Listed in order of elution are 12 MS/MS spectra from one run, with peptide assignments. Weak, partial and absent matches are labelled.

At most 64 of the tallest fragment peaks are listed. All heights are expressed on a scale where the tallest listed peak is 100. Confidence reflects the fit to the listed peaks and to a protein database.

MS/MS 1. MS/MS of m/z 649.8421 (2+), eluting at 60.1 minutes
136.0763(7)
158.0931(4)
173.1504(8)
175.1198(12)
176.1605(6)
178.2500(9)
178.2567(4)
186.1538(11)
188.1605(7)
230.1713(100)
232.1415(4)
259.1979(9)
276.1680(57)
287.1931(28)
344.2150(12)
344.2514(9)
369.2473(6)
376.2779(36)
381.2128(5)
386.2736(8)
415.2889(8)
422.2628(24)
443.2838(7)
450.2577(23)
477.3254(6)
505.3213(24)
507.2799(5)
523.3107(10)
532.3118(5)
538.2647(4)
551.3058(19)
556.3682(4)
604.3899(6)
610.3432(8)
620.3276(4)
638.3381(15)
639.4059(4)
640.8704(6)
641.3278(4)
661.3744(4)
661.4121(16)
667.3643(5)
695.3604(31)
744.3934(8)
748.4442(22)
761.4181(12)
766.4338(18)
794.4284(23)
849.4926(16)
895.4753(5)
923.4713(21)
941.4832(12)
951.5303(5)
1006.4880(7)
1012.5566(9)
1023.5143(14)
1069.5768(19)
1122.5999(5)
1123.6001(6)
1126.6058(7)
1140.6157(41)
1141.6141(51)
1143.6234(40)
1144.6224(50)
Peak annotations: 136.08 [imm. Y], 158.09 [y1-NH3], 175.12 [y1], 230.17 [cleaved tag], 276.17 [y2], 381.21 [b4++], 386.27 [b1], 532.31 [b2-NH3], 538.26 [y4], 641.33 [parent-NH3++], 744.39 [b4-NH3], 761.42 [b4], 1006.49 [b6-NH3], 1023.51 [b6]
Plausible peptides:
#1 (tmt)-RYPDFDTR - strong, 90%
Elemental formula: C55[13C]4H88N15[15N]O17
Calculated mass: 1297.6618 Da
Intensity explained: 25%
Observed mass: 1297.670 Da

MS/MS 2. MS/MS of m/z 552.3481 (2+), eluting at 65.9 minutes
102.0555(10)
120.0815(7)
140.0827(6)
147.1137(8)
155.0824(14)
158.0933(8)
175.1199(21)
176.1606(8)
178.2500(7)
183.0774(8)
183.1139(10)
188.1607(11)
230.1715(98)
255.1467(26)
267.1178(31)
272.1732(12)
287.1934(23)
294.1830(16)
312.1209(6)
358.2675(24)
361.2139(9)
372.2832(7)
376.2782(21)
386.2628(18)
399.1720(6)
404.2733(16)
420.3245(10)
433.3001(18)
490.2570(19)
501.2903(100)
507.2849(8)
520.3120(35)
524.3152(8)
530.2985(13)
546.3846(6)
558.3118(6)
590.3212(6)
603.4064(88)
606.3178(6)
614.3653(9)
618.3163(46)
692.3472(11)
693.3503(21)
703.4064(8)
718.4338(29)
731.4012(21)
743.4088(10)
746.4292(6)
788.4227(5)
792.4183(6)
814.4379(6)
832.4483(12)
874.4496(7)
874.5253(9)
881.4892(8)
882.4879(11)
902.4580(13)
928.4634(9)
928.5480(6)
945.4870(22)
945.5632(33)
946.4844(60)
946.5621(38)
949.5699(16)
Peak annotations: 230.17 [cleaved tag], 287.19 [b1], 358.27 [a2], 376.28 [y1], 386.26 [b2], 501.29 [b3], 546.38 [y3], 558.31 [b4], 603.41 [y4], 718.43 [y5]
Plausible peptides:
#1 (tmt)-GVDGAVK(tmt) - weak, 40%
#2 (tmt)-GDVGAVK(tmt) - very weak, 30%
The order of two neighbouring residues is in doubt.
Observed mass: 1102.682 Da

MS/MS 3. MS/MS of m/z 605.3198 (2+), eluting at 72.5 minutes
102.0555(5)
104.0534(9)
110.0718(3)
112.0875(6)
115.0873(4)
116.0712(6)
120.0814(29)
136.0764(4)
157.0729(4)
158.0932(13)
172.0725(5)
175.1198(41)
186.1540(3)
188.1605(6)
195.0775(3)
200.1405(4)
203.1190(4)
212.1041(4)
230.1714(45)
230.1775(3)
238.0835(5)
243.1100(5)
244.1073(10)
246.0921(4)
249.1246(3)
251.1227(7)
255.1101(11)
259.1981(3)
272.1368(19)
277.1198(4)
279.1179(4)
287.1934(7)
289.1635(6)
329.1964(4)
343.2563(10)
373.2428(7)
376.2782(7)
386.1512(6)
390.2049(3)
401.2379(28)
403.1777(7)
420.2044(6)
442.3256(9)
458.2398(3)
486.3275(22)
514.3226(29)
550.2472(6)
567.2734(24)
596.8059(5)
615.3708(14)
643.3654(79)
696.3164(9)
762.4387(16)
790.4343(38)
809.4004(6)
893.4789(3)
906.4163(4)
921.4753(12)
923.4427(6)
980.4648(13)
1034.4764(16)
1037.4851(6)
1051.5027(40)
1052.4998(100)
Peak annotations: 102.06 [imm. E], 104.05 [imm. M], 112.09 [imm. R-NH3], 120.08 [imm. F], 158.09 [y1-NH3], 175.12 [y1], 230.17 [cleaved tag], 246.09 [internal-MN], 249.12 [internal-EF-CO], 251.12 [internal-FM-CO], 259.20 [a1], 272.14 [y2-NH3], 277.12 [internal-EF], 279.12 [internal-FM], 287.19 [b1], 289.16 [y2], 373.24 [a2], 390.20 [internal-IEF], 401.24 [b2], 403.18 [y3-NH3], 420.20 [y3], 486.33 [a3], 514.32 [b3], 550.25 [y4-NH3], 567.27 [y4], 596.81 [parent-NH3++], 615.37 [a4], 643.37 [b4], 696.32 [y5], 762.44 [a5], 790.43 [b5], 809.40 [y6], 893.48 [a6], 906.42 [y7-NH3], 921.48 [b6], 923.44 [y7]
Plausible peptides:
#1 (tmt)-GNIEFMNR - very strong, 99%
Elemental formula: C49[13C]4H85N14[15N]O15S
Calculated mass: 1208.6175 Da
Intensity explained: 64%
Observed mass: 1208.625 Da

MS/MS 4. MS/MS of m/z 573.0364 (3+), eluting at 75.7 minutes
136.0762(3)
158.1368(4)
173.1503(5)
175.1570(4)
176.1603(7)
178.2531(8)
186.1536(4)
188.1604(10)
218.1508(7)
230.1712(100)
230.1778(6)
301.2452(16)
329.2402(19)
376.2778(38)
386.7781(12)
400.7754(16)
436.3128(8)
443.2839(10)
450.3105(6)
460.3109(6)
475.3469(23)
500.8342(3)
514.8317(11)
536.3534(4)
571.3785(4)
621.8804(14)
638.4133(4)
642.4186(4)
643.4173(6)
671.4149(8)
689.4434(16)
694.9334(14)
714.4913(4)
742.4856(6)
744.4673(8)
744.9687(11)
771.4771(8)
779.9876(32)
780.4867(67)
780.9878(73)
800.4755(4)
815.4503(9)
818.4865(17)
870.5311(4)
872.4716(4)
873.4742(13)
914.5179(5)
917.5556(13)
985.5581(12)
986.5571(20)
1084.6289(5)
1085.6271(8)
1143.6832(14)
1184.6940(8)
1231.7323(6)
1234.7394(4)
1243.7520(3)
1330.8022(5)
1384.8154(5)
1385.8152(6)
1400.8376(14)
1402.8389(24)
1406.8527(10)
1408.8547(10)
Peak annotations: 230.17 [cleaved tag], 301.25 [a1], 329.24 [b1], 376.28 [y1], 400.78 [b3++], 443.28 [b2], 450.31 [b4++], 475.35 [y2], 514.83 [b5++], 571.38 [internal-NK(tmt)V], 621.88 [b7++], 671.41 [b8++], 689.44 [y4], 694.93 [y8++], 800.48 [y5-H2O], 818.49 [y5], 917.56 [y6], 1143.68 [b6]
Plausible peptides:
#1 (tmt)-VNK(tmt)VEDVVK(tmt) - very strong, 99%
Elemental formula: C69[13C]12H140N15[15N]3O21
Calculated mass: 1716.0754 Da
Intensity explained: 41%
Observed mass: 1716.087 Da

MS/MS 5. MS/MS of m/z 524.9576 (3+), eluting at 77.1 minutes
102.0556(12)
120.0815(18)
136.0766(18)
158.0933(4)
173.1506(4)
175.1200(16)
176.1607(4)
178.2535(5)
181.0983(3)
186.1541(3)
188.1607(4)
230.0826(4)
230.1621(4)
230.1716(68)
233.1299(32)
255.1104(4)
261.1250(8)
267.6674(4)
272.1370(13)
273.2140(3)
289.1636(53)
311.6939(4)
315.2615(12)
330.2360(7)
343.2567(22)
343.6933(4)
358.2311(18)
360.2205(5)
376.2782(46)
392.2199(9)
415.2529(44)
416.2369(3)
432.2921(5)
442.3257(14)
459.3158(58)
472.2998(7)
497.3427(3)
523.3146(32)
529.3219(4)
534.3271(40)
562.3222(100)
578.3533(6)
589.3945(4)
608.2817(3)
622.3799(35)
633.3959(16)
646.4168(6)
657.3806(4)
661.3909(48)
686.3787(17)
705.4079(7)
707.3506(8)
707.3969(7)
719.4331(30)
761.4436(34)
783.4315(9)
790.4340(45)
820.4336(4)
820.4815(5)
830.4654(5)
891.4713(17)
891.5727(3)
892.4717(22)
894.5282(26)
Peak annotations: 102.06 [imm. E], 120.08 [imm. F], 136.08 [imm. Y], 230.17 [cleaved tag], 233.13 [internal-PY-CO], 261.13 [internal-PY], 311.69 [y3-CH4SO++], 330.24 [a1], 343.69 [y3++], 358.23 [b1], 360.22 [y4-CH4SO++], 376.28 [y1], 392.22 [y4++], 415.25 [b2], 459.32 [y2-CH4SO], 523.31 [y2], 534.33 [a3], 562.32 [b3], 622.38 [y3-CH4SO], 633.40 [a4], 661.39 [b4], 686.38 [y3], 719.43 [y4-CH4SO], 783.43 [y4], 790.43 [b5]
Plausible peptides:
#1 (tmt)-QGFVEPYM(ox)K(tmt) - very strong, 99%
Elemental formula: C67[13C]8H115N13[15N]2O19S
Calculated mass: 1571.8423 Da
Intensity explained: 67%
Observed mass: 1571.851 Da

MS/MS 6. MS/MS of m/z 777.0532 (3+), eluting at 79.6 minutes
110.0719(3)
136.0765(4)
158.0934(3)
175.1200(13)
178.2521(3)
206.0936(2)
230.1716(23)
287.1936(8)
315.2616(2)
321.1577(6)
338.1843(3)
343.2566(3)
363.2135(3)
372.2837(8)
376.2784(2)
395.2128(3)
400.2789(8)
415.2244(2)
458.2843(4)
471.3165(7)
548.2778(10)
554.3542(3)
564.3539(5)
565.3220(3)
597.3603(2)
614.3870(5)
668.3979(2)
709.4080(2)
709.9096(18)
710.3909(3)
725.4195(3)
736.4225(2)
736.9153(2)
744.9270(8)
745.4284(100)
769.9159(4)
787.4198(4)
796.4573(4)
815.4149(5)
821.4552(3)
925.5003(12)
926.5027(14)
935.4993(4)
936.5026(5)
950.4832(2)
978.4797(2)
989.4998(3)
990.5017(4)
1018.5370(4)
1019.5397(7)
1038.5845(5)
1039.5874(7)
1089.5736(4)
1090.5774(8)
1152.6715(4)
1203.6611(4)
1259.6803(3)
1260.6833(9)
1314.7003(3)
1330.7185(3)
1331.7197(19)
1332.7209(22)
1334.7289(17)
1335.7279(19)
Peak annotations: 110.07 [imm. H], 158.09 [y1-NH3], 175.12 [y1], 230.17 [cleaved tag], 548.28 [b8-H2O++], 565.32 [b3]
Plausible peptides:
#1 (tmt)-SFTHPNAEHWFGTDQLGR - weak, 60%
Observed mass: 2328.138 Da

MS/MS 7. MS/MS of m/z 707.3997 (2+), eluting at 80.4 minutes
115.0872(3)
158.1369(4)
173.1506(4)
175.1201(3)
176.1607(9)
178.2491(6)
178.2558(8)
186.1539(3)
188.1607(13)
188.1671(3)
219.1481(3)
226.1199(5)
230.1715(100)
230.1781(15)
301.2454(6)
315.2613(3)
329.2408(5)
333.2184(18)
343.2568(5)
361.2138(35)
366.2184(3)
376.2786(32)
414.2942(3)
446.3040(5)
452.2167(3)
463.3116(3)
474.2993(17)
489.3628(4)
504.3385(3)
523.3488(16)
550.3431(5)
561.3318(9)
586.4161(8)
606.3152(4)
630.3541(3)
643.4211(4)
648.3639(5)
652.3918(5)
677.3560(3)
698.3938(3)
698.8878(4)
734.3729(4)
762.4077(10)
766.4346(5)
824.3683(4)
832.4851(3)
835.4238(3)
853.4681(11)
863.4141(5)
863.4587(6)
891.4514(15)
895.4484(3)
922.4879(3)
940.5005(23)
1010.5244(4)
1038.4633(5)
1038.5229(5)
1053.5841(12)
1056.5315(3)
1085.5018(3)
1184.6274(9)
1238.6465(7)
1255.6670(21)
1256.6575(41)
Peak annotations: 230.17 [cleaved tag], 333.22 [a1], 361.21 [b1], 376.28 [y1], 446.30 [a2], 474.30 [b2], 523.35 [y2], 561.33 [b3], 630.35 [b4-H2O], 648.36 [b4], 652.39 [y3], 698.39 [parent-H2O++], 698.89 [parent-NH3++], 762.41 [b5], 766.43 [y4], 853.47 [y5], 863.46 [a6], 891.45 [b6], 922.49 [y6-H2O], 940.50 [y6], 1010.52 [a7], 1038.52 [b7], 1053.58 [y7]
Plausible peptides:
#1 (tmt)-MISSNEFK(tmt) - very strong, 99%
Elemental formula: C57[13C]8H106N12[15N]2O18S
Calculated mass: 1412.7739 Da
Intensity explained: 58%
Observed mass: 1412.785 Da

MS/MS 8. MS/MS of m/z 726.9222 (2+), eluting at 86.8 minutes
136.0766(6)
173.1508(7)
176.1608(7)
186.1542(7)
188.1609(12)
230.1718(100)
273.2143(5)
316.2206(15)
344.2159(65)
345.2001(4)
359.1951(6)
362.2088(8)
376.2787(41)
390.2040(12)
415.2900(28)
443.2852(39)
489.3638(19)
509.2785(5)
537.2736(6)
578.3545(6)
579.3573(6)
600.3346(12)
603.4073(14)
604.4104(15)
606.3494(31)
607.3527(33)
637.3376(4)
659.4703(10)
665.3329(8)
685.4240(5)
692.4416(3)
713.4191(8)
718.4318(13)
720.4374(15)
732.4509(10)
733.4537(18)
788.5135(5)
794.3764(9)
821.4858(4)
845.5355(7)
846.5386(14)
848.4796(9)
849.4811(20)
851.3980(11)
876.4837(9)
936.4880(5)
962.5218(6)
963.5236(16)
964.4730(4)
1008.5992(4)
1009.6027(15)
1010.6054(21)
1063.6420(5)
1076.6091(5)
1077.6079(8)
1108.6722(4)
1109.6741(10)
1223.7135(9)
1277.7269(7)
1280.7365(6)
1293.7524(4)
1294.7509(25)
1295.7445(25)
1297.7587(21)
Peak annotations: 230.17 [cleaved tag], 362.21 [a1], 376.28 [y1], 390.20 [b1], 489.36 [y2], 509.28 [a2], 537.27 [b2], 637.34 [a3], 659.47 [y4], 665.33 [b3], 788.51 [y5], 794.38 [b4], 851.40 [b5], 1063.64 [y7]
Plausible peptides:
#1 (tmt)-C(cam)FQEGLLK(tmt) - very strong, 99%
Elemental formula: C60[13C]8H111N13[15N]2O17S
Calculated mass: 1451.8212 Da
Intensity explained: 27%
Observed mass: 1451.830 Da
Probably co-isolated: (tmt)-NVYLENLK(tmt), 2+, precursor 725.94. Ions: 443.29 [b2], 603.41 [y3], 606.35 [b3], 732.45 [y4], 845.54 [y5], 848.48 [b5], 962.52 [b6], 1008.60 [y6]

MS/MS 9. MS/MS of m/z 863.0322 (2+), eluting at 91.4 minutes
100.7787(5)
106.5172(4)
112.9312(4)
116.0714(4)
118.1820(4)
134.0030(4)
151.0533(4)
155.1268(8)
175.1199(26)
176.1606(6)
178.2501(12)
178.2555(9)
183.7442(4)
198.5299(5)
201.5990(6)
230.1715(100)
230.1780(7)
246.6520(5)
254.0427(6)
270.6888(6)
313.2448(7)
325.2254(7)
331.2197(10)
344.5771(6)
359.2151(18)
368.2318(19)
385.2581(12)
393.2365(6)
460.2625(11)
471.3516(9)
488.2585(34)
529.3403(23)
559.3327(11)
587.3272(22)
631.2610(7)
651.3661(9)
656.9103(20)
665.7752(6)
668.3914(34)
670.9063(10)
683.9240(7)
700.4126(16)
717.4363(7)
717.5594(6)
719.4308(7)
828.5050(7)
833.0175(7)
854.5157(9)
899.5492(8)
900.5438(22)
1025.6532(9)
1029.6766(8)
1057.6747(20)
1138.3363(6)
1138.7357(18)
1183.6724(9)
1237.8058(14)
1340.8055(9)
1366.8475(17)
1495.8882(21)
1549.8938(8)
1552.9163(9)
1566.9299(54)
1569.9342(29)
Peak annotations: 175.12 [y1], 230.17 [cleaved tag], 331.22 [a1], 359.22 [b1], 368.23 [y3-NH3], 385.26 [y3], 460.26 [a2], 471.35 [internal-LK(tmt)], 488.26 [b2], 529.34 [b5++], 559.33 [a3], 587.33 [b3], 651.37 [y5-NH3], 668.39 [y5], 670.91 [b7++], 683.92 [y9++], 700.41 [b4], 719.43 [b8++], 854.52 [parent-NH3++], 1025.65 [y6], 1029.68 [a5], 1057.67 [b5], 1138.74 [y7], 1237.81 [y8], 1340.81 [b7], 1366.85 [y9]
Plausible peptides:
#1 (tmt)-EEVLK(tmt)PWPLR - very strong, 99%
Elemental formula: C76[13C]8H135N17[15N]2O19
Calculated mass: 1724.0391 Da
Intensity explained: 57%
Observed mass: 1724.050 Da

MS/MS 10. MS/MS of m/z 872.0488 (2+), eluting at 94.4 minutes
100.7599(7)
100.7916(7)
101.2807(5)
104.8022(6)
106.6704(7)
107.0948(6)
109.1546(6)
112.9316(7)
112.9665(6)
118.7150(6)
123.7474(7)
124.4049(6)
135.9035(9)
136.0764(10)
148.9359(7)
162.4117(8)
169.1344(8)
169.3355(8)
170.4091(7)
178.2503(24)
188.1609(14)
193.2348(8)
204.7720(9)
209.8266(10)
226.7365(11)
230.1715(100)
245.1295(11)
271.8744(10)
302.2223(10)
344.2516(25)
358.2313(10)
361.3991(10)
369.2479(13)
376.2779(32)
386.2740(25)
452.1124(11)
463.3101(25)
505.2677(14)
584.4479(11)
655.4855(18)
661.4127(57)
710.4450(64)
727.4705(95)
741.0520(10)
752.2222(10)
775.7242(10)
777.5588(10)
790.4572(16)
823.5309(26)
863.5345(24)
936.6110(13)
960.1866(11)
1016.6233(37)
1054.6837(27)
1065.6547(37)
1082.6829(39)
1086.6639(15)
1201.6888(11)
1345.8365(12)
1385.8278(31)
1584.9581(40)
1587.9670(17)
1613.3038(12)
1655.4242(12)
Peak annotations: 230.17 [cleaved tag], 376.28 [y1], 386.27 [b1], 463.31 [y2], 584.45 [a3], 661.41 [y4], 710.45 [b4-NH3], 727.47 [b4], 790.46 [y5], 823.53 [b5-NH3], 863.53 [parent-NH3++], 936.61 [b6-NH3], 1016.62 [y7], 1054.68 [a7], 1065.65 [b7-NH3], 1082.68 [b7]
Plausible peptides:
#1 (tmt)-RLIDILEPTSK(tmt) - very strong, 99%
Elemental formula: C73[13C]8H141N17[15N]2O22
Calculated mass: 1742.0708 Da
Intensity explained: 54%
Observed mass: 1742.083 Da

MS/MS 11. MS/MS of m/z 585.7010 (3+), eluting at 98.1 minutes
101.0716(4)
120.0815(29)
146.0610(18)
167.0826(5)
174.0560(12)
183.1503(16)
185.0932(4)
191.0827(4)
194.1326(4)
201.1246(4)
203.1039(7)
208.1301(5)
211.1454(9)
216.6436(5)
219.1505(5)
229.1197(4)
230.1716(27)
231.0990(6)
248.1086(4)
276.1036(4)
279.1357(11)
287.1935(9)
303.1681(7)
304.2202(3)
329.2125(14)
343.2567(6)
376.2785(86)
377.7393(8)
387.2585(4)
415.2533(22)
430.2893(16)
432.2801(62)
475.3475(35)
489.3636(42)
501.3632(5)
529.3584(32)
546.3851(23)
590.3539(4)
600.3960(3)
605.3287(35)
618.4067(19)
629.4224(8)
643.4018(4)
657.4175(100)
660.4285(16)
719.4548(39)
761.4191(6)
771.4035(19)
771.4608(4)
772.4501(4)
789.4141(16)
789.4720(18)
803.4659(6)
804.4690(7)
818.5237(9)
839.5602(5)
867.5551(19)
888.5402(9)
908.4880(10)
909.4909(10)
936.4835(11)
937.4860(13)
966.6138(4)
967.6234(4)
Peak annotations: 101.07 [imm. Q], 230.17 [cleaved tag], 343.26 [b1], 376.28 [y1], 430.29 [b2], 475.35 [y2], 501.36 [a3], 529.36 [b3], 546.39 [y3], 629.42 [a4], 643.40 [y4-NH3], 657.42 [b4], 660.43 [y4], 771.46 [y5-H2O], 772.45 [y5-NH3], 789.47 [y5], 839.56 [a6], 867.56 [b6], 888.54 [y6]
Plausible peptides:
#1 (tmt)-LSVQPLVENAVK(tmt) - very strong, 99%
Elemental formula: C74[13C]8H141N17[15N]2O22
Calculated mass: 1754.0708 Da
Intensity explained: 44%
Observed mass: 1754.081 Da

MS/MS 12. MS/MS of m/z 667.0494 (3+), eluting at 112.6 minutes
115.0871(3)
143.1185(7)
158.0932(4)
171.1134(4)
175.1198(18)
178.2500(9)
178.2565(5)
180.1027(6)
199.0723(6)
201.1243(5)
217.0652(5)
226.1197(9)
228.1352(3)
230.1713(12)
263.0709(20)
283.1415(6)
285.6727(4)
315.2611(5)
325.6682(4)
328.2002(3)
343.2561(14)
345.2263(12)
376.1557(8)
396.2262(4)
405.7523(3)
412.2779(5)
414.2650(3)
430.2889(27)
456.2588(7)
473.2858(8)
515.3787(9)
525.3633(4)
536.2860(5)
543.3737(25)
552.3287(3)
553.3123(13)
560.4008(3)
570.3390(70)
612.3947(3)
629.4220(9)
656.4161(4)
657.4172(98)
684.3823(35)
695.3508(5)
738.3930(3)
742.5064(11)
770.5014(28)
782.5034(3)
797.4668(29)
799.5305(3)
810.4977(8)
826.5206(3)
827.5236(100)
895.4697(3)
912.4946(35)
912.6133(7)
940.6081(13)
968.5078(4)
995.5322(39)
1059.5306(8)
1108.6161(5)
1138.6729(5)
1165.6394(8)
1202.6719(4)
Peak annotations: 143.12 [internal-LG-CO], 158.09 [y1-NH3], 171.11 [internal-LG], 175.12 [y1], 201.12 [internal-SL], 226.12 [internal-PQ], 228.14 [internal-LN], 230.17 [cleaved tag], 263.07 [internal-M(ox)D], 283.14 [internal-PQG], 285.67 [y5++], 315.26 [a1], 328.20 [y3-NH3], 343.26 [b1], 345.23 [y3], 376.16 [internal-IM(ox)D], 396.23 [internal-PQGL], 412.28 [b2-H2O], 430.29 [b2], 456.26 [y4-NH3], 473.29 [y4], 515.38 [a3], 525.36 [b3-H2O], 543.37 [b3], 553.31 [y5-NH3], 570.34 [y5], 629.42 [a4], 657.42 [b4], 684.38 [y6], 742.51 [a5], 770.50 [b5], 797.47 [y7], 799.53 [a6], 810.50 [b6-NH3], 827.52 [b6], 895.47 [y8-NH3], 912.49 [y8], 912.61 [a7], 940.61 [b7], 995.53 [y9-CH4SO], 1059.53 [y9], 1108.62 [y10-CH4SO], 1138.67 [b9-CH4SO], 1165.64 [y11-CH4SO], 1202.67 [b9]
Plausible peptides:
#1 (tmt)-LSLNLGIM(ox)DLNPQGLR - very strong, 99%
Elemental formula: C84[13C]4H152N23[15N]O26S
Calculated mass: 1998.1135 Da
Intensity explained: 91%
Observed mass: 1998.126 Da

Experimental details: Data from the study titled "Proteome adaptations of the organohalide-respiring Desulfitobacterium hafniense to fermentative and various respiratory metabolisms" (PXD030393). Taxon: Desulfitobacterium hafniense DCB-2. Sample details: strain: DCB-2; material: cells; extract: OFF-Gel peptide fraction; fraction: 07. Protease used: trypsin. Data were collected with HCD fragmentation on Orbitrap Fusion Lumos.